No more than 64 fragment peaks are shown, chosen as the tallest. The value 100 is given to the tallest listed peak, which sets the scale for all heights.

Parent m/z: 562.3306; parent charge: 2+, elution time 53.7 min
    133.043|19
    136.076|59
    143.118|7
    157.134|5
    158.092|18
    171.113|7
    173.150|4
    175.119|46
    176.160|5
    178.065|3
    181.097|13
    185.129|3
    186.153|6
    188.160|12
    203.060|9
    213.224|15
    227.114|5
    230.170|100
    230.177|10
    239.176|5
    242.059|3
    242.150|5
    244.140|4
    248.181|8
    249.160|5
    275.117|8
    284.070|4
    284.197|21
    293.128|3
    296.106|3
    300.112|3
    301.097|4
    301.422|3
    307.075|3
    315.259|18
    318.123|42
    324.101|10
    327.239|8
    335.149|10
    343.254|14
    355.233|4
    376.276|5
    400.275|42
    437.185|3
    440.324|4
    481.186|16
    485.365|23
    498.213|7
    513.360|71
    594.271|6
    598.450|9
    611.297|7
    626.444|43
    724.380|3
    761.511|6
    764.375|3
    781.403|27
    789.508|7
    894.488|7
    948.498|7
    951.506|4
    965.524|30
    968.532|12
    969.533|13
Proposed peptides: {"[TMT6plex]-IGILYC[Carbamidomethyl]R": "99%"}
Modifications: a TMT 6/10/11-plex tag on the N-terminus and carbamidomethylation on C6; Molecular formula: C48[13C]4H87N12[15N]O12S; Theoretical neutral mass: 1122.6422 Da; Mass error: +3.9 ppm; Cleavages seen: 6 of 6; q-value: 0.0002; Protein: Signal-induced proliferation-associated 1-like protein 2 (Sipa1l2, Q80TE4); Residues: 610-616; Species: Mus musculus; Neutral mass: 1122.647 Da; Order not fixed by the main ion series: none
Peak identities: 230.170 whole tag, 513.360 b_3, 136.076 imm(Y), 175.119 y_1, 626.444 b_4, 400.275 b_2, 318.123 y_2-17, 781.403 y_6, 485.365 a_3, 284.197 internal-GIL, 133.043 imm(C(cam)), 158.092 y_1-17, 315.259 a_1, 481.186 y_3-17, 343.254 b_1, 324.101 internal-YC[Carbamidomethyl], 335.149 y_2, 598.450 a_4, 143.118 internal-GI-28, 171.113 internal-GI, 498.213 y_3, 611.297 y_4, 789.508 b_5, 761.511 a_5, 594.271 y_4-17, 724.380 y_5, 764.375 y_6-17, 296.106 internal-YC[Carbamidomethyl]-28, 437.185 internal-LYC[Carbamidomethyl]

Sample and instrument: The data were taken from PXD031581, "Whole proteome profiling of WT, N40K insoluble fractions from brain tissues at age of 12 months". The sample was taken from Mus musculus. The proteins were cleaved with trypsin. Fragmentation was carried out by HCD, with Q Exactive HF as the instrument.